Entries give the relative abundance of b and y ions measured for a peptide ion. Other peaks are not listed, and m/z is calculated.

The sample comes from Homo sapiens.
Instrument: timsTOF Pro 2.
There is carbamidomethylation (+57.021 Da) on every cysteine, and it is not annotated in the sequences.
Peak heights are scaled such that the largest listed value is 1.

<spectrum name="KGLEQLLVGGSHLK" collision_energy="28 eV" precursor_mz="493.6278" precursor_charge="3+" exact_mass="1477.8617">
<mz>260.197 299.208 349.203 391.742 397.256 428.250 484.288 541.309 556.309 598.331 669.393 697.399 782.477 810.483 881.545 923.567 938.567</mz>
<relInt>0.220 0.181 0.311 0.394 0.339 0.205 0.307 0.169 0.701 0.335 0.224 1.000 0.618 0.220 0.213 0.161 0.157</relInt>
<ann>"y2" "b3" "y7++" "b7++" "y3" "b4" "y4" "y5" "b5" "y6" "b6" "y7" "b7" "y8" "b8" "y9" "b9"</ann>
</spectrum>

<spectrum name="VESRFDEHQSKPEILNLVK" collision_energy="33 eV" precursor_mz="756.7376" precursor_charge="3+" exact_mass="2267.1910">
<mz>359.265 473.308 527.337 564.757 570.853 586.392 608.273 634.882 672.321 699.476 703.412 734.347 767.933 785.368 841.910 863.389 898.452 898.981 925.572 955.474 1000.448 1012.016 1020.547 1053.667 1061.550 1085.069 1140.699 1215.539</mz>
<relInt>0.575 0.363 0.301 0.767 0.452 0.404 0.486 0.308 1.000 0.267 0.808 0.185 0.870 0.397 0.548 0.575 0.260 0.479 0.801 0.801 0.274 0.431 0.315 0.541 0.322 0.151 0.445 0.329</relInt>
<ann>"y3" "y4" "y9++" "b9++" "y10++" "y5" "b10++" "y11++" "b11++" "y6" "y12++" "b6" "y13++" "b13++" "b14++" "b7" "b15++" "y15++" "y8" "b16++" "b8" "b17++" "y17++" "y9" "b18++" "y18++" "y10" "b10"</ann>
</spectrum>

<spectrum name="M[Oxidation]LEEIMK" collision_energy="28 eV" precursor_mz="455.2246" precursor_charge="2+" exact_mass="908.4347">
<mz>390.169 391.237 520.280 632.296 649.323 762.407</mz>
<relInt>0.459 0.162 0.595 1.000 0.986 0.554</relInt>
<ann>"b3" "y3" "y4" "b5" "y5" "y6"</ann>
</spectrum>

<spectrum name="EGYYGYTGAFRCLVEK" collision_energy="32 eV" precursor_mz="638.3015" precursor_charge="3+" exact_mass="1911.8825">
<mz>350.135 375.224 540.287 590.811 648.339 672.342 700.853 782.385 804.440 863.917 892.427 951.508 962.389 1079.567 1180.614</mz>
<relInt>0.069 0.069 0.292 0.431 0.083 0.507 0.799 1.000 0.319 0.812 0.438 0.069 0.076 0.285 0.611</relInt>
<ann>"b3" "y3" "y9++" "y10++" "y5" "y11++" "y12++" "y13++" "y6" "y14++" "y15++" "y7" "b9" "y9" "y10"</ann>
</spectrum>

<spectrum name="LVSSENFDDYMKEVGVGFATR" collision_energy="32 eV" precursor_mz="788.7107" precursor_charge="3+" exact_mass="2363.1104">
<mz>300.192 347.204 494.272 532.298 551.294 597.819 650.362 707.383 736.864 777.378 806.452 867.911 924.933 935.495 989.454 1007.432 1032.970 1076.486 1126.020 1170.495 1301.535</mz>
<relInt>0.533 0.252 0.776 0.897 1.000 0.822 0.757 0.972 0.430 0.196 0.234 0.766 0.477 0.355 0.542 0.308 0.822 0.991 0.561 0.477 0.299</relInt>
<ann>"b3" "y3" "y4" "y10++" "y5" "y11++" "y6" "y7" "y13++" "b7" "y8" "y15++" "y16++" "y9" "y17++" "b9" "y18++" "y19++" "y20++" "b10" "b11"</ann>
</spectrum>

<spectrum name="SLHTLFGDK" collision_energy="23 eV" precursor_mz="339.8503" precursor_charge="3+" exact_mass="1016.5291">
<mz>262.140 319.161 439.230 466.230 579.314 680.361 817.420</mz>
<relInt>0.760 0.926 0.529 0.471 1.000 0.421 0.190</relInt>
<ann>"y2" "y3" "b4" "y4" "y5" "y6" "y7"</ann>
</spectrum>